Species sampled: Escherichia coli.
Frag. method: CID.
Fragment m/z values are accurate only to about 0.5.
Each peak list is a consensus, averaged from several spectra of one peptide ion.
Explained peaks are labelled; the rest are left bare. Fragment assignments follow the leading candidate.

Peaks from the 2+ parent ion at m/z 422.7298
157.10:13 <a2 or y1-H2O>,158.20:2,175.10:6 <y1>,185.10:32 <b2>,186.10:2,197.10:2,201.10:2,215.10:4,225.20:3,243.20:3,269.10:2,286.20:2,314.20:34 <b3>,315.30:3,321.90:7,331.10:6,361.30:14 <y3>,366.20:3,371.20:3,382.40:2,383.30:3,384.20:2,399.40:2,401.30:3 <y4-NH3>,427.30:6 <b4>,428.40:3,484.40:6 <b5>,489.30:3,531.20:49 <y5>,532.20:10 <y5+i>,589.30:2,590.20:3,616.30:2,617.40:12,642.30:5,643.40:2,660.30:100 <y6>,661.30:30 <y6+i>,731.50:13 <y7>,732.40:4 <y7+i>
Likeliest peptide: LAELGGER, confident
Mods: none; Theoretical neutral mass: 843.4450 Da; Bonds covered: 6 of 7; Source protein: Sulfite reductase [NADPH] flavoprotein alpha-component (cysJ, P38038); Residues the ladder does not order: G6-E7